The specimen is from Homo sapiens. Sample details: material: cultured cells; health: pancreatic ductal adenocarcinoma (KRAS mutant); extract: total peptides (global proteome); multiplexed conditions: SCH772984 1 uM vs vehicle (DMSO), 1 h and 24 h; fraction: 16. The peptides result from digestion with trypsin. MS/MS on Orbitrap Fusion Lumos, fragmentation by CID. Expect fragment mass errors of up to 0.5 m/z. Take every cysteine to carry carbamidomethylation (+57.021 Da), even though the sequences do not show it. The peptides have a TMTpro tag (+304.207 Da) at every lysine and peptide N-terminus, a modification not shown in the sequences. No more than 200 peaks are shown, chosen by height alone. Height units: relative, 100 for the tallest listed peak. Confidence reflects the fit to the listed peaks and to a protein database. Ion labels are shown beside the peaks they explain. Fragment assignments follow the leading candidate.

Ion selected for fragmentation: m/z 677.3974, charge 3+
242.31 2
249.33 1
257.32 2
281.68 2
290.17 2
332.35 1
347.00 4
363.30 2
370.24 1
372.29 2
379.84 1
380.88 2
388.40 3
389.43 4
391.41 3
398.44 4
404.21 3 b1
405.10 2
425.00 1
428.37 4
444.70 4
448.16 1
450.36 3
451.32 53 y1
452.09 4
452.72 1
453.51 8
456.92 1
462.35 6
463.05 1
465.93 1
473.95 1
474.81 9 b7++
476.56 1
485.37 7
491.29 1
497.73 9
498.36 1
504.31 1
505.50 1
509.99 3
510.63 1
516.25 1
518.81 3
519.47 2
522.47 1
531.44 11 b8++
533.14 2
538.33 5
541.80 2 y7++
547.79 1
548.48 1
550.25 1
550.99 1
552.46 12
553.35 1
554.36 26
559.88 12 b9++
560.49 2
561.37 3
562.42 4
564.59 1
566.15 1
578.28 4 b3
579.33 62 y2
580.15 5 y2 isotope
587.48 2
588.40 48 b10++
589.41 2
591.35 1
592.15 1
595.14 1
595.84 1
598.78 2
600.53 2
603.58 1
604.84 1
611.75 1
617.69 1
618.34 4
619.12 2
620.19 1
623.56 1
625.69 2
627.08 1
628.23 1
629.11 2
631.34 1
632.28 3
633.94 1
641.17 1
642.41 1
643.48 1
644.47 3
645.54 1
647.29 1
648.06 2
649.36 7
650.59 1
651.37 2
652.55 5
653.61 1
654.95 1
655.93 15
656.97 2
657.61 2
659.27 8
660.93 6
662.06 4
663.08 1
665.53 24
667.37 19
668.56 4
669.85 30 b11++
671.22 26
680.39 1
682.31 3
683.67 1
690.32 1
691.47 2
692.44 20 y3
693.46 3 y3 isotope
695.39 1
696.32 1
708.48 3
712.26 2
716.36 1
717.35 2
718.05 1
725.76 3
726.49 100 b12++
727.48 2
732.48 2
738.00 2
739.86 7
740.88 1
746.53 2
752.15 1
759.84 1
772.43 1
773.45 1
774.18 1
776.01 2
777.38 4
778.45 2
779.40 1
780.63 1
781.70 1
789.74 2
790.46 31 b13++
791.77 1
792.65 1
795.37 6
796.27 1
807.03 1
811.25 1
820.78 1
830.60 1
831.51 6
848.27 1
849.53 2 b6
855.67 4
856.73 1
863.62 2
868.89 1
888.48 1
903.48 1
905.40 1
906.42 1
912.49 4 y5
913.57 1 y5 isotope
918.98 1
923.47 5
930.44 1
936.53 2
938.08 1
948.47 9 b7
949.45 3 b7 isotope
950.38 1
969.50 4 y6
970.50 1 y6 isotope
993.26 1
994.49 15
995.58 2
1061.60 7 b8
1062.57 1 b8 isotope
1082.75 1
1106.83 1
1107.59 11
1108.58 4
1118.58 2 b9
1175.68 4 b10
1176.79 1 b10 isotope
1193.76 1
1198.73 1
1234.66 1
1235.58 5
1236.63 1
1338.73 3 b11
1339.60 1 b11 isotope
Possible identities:
  VSSVDGVLGGYIQK, confident
Chemical formula: C79[13C]14H154N18[15N]4O27; Monoisotopic mass: 2029.1705 Da; Matched intensity: 48%; Bonds covered: 10 of 13; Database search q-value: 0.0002; From protein: Retinoblastoma-associated protein (RB1, P06400); Protein positions: 81-94; Protein's organism: Homo sapiens; Measured neutral mass: 2029.170 Da